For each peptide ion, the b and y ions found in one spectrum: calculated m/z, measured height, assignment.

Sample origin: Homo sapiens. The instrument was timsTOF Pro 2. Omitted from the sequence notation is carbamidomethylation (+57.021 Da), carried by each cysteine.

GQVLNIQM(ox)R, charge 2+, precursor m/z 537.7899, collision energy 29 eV
-----
285.1557: 45.0% "b3"
398.2398: 33.6% "b4"
450.2129: 42.1% "y3"
512.2827: 40.0% "b5"
563.2970: 100.0% "y4"
677.3399: 93.6% "y5"
753.4254: 55.7% "b7"
790.4240: 85.0% "y6"
889.4924: 82.9% "y7"
-----

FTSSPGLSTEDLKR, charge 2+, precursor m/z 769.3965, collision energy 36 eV
-----
249.1234: 45.5% "b2"
303.2139: 100.0% "y2"
416.2980: 42.1% "y3"
423.1874: 38.8% "b4"
531.3250: 51.2% "y4"
577.2617: 53.7% "b6"
660.3675: 45.5% "y5"
690.3457: 44.6% "b7"
761.4152: 38.0% "y6"
777.3777: 38.0% "b8"
848.4472: 57.9% "y7"
961.5313: 44.6% "y8"
1018.5527: 56.2% "y9"
1115.6055: 41.3% "y10"
1202.6376: 33.1% "y11"
1235.5790: 19.0% "b12"
1289.6696: 39.7% "y12"
-----

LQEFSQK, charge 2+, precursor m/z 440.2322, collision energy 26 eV
-----
362.2034: 32.3% "y3"
371.1925: 11.0% "b3"
509.2718: 36.2% "y4"
605.2930: 19.2% "b5"
638.3144: 100.0% "y5"
733.3515: 9.6% "b6"
766.3730: 27.3% "y6"
-----

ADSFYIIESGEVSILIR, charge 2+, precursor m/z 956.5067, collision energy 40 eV
-----
274.1034: 41.4% "b3"
288.2030: 66.9% "y2"
401.2871: 78.2% "y3"
584.2351: 17.3% "b5"
601.4032: 100.0% "y5"
697.3192: 72.9% "b6"
700.4716: 26.3% "y6"
810.4033: 32.3% "b7"
829.5142: 44.4% "y7"
886.5356: 24.8% "y8"
939.4458: 36.1% "b8"
973.5677: 43.6% "y9"
1026.4779: 29.3% "b9"
1102.6102: 39.1% "y10"
1215.6943: 30.1% "y11"
1311.6104: 15.8% "b12"
1328.7784: 21.1% "y12"
-----

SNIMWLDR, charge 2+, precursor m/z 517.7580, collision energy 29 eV
-----
202.0822: 27.0% "b2"
290.1459: 4.6% "y2"
315.1663: 10.7% "b3"
403.2299: 16.3% "y3"
589.3093: 85.2% "y4"
632.2861: 10.2% "b5"
720.3497: 100.0% "y5"
833.4338: 52.8% "y6"
947.4767: 13.3% "y7"
-----

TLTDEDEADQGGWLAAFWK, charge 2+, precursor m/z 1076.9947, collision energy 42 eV
-----
431.2137: 63.8% "b4"
480.2605: 63.8% "y3"
551.2977: 63.8% "y4"
560.2562: 98.7% "b5"
622.3348: 100.0% "y5"
675.2832: 52.5% "b6"
735.4188: 28.8% "y6"
875.3629: 75.0% "b8"
921.4981: 26.2% "y7"
978.5196: 12.5% "y8"
990.3898: 31.2% "b9"
1035.5410: 50.0% "y9"
1118.4484: 28.8% "b10"
1163.5996: 51.3% "y10"
1278.6266: 12.5% "y11"
1349.6637: 12.5% "y12"
1418.5707: 40.0% "b13"
1531.6547: 48.8% "b14"
-----

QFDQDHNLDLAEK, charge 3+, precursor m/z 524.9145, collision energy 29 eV
-----
276.1554: 29.0% "y2"
347.1925: 36.4% "y3"
460.2766: 27.7% "y4"
527.7618: 40.1% "y9++"
575.3035: 19.4% "y5"
649.2940: 54.8% "b11++"
649.3046: 100.0% "y11++"
688.3876: 25.8% "y6"
722.8388: 19.8% "y12++"
802.4305: 31.3% "y7"
-----

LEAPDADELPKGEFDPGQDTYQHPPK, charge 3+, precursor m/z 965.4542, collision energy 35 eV
-----
243.1339: 55.1% "b2"
314.1711: 51.4% "b3"
341.2183: 64.5% "y3"
478.2773: 24.3% "y4"
597.2878: 54.2% "b6"
634.3069: 100.0% "y11++"
683.3303: 70.1% "b13++"
712.3148: 57.0% "b7"
769.3992: 35.5% "y6"
814.3779: 23.4% "b15++"
841.3574: 53.3% "b8"
954.4415: 26.2% "b9"
955.4443: 9.3% "b18++"
1027.5026: 9.3% "y18++"
1092.0238: 43.0% "y19++"
1236.6107: 12.2% "b12"
1267.6066: 21.5% "y11"
1291.0957: 58.0% "y23++"
1326.6143: 10.3% "y24++"
-----

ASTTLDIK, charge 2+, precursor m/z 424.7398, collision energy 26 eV
-----
260.1969: 32.6% "y2"
375.2238: 36.8% "y3"
474.2558: 23.3% "b5"
488.3079: 25.4% "y4"
589.3555: 63.7% "y5"
690.4033: 100.0% "y6"
777.4352: 32.1% "y7"
-----

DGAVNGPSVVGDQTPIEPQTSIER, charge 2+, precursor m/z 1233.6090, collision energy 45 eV
-----
417.2456: 72.7% "y3"
504.2776: 100.0% "y4"
605.3253: 96.6% "y5"
797.3788: 11.4% "b9"
830.4366: 75.0% "y7"
896.4472: 48.9% "b10"
959.4792: 11.4% "y8"
1169.6161: 29.5% "y10"
1196.5542: 62.5% "b13"
1297.6019: 28.4% "b14"
1570.7708: 12.5% "y14"
-----

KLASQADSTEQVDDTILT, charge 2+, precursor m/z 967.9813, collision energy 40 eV
-----
233.1496: 46.0% "y2"
400.2554: 54.0% "b4"
528.3140: 58.6% "b5"
599.3511: 49.4% "b6"
677.3352: 24.1% "y6"
776.4036: 44.8% "y7"
801.4101: 100.0% "b8"
902.4578: 58.6% "b9"
904.4622: 37.9% "y8"
1031.5004: 68.9% "b10"
1159.5590: 80.5% "b11"
1258.6273: 63.2% "b12"
1488.6813: 49.4% "b14"
-----